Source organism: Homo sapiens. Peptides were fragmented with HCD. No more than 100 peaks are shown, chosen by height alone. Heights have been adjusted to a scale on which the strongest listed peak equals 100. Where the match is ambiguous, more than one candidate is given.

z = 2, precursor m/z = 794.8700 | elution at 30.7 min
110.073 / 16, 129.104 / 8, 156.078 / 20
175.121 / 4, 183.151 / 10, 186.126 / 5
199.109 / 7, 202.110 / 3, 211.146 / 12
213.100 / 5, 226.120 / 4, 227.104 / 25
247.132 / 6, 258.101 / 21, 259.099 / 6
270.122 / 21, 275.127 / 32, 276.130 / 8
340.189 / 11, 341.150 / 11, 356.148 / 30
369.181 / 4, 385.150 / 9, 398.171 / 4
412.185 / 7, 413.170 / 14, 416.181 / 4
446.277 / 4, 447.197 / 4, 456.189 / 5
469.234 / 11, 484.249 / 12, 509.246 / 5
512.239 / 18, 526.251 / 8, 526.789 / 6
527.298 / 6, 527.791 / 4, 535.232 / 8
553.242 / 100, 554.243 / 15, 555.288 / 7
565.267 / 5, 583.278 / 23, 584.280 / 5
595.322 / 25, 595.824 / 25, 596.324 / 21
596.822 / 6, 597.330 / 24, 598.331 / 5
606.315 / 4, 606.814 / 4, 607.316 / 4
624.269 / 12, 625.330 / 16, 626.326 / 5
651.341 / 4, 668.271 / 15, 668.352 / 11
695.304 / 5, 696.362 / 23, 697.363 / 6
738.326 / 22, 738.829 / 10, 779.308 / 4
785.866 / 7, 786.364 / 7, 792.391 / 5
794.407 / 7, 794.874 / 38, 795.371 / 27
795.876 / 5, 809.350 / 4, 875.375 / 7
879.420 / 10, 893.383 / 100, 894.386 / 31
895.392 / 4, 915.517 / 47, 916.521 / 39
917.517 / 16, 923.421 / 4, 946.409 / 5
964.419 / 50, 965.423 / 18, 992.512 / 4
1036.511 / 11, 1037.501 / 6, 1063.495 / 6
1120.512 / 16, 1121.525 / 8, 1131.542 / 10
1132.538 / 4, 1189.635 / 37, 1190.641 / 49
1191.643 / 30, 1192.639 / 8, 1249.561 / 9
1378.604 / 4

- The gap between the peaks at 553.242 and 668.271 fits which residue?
  Measured gap 115.029 versus residue mass 115.027: a match to aspartate (D).

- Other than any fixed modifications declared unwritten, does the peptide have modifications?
  No, none to report.

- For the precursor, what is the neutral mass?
  It is 1587.725 Da, since (m/z − 1.00728) × 2 gives that value.

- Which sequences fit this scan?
  LPEEGVAPQDPADGGH (confidence 99%)

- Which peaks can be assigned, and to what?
  156.078: y1
213.100: y2
270.122: y3
385.150: y4
456.189: y5
553.242: y6
668.271: y7
893.383: y9
447.197: y9^2
964.419: y10
1063.495: y11
1120.512: y12
1249.561: y13
1378.604: y14
738.326: y15^2
211.146: b2
340.189: b3
469.234: b4
526.251: b5
625.330: b6
696.362: b7
1036.511: b10
535.232: y6-H2O
779.308: y8-NH3
875.375: y9-H2O
946.409: y10-H2O
607.316: b6-H2O
183.151: a2
597.330: a6
785.866: p-H2O^2
794.874: p^2
199.109: internal PE-CO
226.120: internal PQ
227.104: internal PE
341.150: internal PQD
356.148: internal PEE
398.171: internal PADGG
412.185: internal APQD
413.170: internal PEEG
512.239: internal PEEGV
583.278: internal PEEGVA
624.269: internal PQDPAD
110.073: imm. H
554.243: y6 isotope
584.280: internal PEEGVA isotope
598.331: a6 isotope
697.363: b7 isotope
738.829: y15^2 isotope
786.364: p-H2O^2 isotope
795.371: p^2 isotope
795.876: p^2 2nd isotope
894.386: y9 isotope
895.392: y9 2nd isotope
965.423: y10 isotope
1121.525: y12 isotope

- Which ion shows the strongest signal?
  m/z: 553.242 | Ion: y6 | Description: the last 6 residues (PADGGH), charge 1+